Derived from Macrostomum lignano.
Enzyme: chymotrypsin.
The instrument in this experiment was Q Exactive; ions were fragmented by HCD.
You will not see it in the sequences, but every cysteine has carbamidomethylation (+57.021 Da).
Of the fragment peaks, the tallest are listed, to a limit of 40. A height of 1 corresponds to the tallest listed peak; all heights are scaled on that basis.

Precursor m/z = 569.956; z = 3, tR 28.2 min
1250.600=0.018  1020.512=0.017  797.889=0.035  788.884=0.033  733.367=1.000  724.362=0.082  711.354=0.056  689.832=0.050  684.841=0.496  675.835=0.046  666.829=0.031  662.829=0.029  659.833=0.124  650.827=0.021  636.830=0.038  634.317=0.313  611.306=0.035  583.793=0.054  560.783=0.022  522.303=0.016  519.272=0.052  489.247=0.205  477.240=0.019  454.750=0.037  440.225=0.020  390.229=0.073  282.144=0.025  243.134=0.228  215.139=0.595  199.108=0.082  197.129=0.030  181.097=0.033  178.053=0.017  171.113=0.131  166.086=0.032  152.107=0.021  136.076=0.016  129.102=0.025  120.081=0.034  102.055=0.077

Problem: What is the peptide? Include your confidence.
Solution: LEPTTEEETRRTVF
Confidence: very strong

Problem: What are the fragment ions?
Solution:
102.055: imm(E)
120.081: imm(F)
166.086: y1
171.113: internal PT-CO
181.097: internal PT-H2O
199.108: internal PT
215.139: a2
243.134: b2
390.229: y6^2
454.750: y7^2
489.247: y12^3
519.272: y8^2
522.303: y4
583.793: y9^2
634.317: y10^2
662.829: b11-H2O^2
675.835: y11-H2O^2
684.841: y11^2
724.362: y12-H2O^2
733.367: y12^2
788.884: y13-H2O^2
797.889: y13^2
1020.512: y8-NH3
1250.600: y10-NH3